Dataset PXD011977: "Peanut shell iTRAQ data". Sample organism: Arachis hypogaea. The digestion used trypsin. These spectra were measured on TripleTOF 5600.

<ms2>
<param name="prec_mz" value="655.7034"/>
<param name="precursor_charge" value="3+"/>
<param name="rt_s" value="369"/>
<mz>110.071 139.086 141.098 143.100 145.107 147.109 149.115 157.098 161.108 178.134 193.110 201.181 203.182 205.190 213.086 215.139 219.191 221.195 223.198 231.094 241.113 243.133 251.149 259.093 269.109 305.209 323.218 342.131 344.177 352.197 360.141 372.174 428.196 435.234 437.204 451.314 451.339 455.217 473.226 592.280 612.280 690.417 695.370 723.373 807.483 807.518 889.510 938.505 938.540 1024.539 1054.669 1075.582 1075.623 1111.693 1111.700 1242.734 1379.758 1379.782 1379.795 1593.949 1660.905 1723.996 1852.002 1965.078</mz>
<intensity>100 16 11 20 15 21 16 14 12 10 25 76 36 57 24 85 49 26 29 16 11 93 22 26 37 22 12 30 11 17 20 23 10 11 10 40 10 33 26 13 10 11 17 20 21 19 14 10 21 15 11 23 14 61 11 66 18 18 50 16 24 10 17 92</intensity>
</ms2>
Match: IEETLHMGGNK[iTRAQ8plex]K[iTRAQ8plex]
Est. probability: 0.99
Modified residues: an iTRAQ 8-plex tag on K11 and an iTRAQ 8-plex tag on K12; Formula: C71[13C]14H145N23[15N]2O25S; Calculated mass: 1964.0975 Da; Precursor mass error: -4.6 ppm; Matched intensity: 40%; Cleavages seen: 9 of 11; Protein: Uncharacterized protein (Ahy_A06g029141, A0A445CSM1); Species: Arachis hypogaea; Precursor neutral mass: 1964.088 Da; Order not shown by the fragments: G9-K11
Peak labels: 110.071 is H immonium; 243.133 is b2; 215.139 is a2; 1242.734 is y6; 1379.795 is y7; 451.314 is y1; 455.217 is b4-H2O; 473.226 is b4; 372.174 is b3; 305.209 is whole tag; 723.373 is b6; 360.141 is EET internal; 352.197 is TLH internal; 695.370 is a6; 1852.002 is y11; 1593.949 is y9; 1054.669 is y4; 690.417 is y7(2+); 344.177 is a3; 1111.700 is y5